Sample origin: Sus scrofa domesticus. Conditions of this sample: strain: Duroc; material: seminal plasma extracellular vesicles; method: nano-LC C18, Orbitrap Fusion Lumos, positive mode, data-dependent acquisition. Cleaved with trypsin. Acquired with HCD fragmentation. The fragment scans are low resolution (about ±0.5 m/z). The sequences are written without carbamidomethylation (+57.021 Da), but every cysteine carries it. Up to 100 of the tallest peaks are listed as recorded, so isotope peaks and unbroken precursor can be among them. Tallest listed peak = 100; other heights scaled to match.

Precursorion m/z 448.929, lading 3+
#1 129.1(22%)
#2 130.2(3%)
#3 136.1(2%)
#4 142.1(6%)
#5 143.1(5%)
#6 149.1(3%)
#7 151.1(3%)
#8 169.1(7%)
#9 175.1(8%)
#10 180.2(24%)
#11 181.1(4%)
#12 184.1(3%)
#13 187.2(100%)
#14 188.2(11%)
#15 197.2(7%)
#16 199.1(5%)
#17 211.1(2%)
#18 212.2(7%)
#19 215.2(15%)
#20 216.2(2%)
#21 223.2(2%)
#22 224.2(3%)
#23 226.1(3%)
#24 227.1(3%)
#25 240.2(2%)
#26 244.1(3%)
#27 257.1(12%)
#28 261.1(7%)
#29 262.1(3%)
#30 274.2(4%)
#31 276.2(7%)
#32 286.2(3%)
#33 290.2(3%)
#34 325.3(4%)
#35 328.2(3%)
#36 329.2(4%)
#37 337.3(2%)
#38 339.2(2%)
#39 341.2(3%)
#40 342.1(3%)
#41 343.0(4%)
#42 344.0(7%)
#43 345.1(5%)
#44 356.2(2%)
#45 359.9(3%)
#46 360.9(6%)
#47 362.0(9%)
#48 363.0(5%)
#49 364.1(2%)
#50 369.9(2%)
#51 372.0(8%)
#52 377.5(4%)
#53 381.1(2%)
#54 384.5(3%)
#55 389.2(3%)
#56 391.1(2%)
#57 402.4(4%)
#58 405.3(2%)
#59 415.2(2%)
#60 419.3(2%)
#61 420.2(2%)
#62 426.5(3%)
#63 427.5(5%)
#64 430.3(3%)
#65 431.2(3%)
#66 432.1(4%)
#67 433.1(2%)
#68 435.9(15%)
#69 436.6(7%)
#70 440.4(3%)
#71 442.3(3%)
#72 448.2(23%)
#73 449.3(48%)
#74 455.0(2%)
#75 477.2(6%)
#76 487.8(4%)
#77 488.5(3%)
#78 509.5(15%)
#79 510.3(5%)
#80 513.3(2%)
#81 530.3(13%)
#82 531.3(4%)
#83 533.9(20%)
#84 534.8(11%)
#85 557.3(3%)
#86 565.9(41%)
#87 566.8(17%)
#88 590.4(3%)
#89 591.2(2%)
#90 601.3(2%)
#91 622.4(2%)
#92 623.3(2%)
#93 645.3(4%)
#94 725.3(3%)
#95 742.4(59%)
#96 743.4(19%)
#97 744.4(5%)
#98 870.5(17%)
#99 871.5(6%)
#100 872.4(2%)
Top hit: TILM(ox)KPDQKVR
Confidence: 99%
Lower-ranked matches: none close
Mods: oxidation on M4; Molecular formula: C58H105N17O17S; Matched intensity: 42%; Observed mass: 1343.765 Da; Residues whose order the peaks leave open: Q8-K9
Fragment matches: 175.1 y1, 187.2 a2, 197.2 b2-18, 215.2 b2, 274.2 y2, 328.2 b3, 435.9 y7^2+, 509.5 y8^2+, 530.3 y4, 531.3 y4 iso1, 565.9 y9^2+, 622.4 y10^2+, 645.3 y5, 742.4 y6, 743.4 y6 iso1, 870.5 y7, 871.5 y7 iso1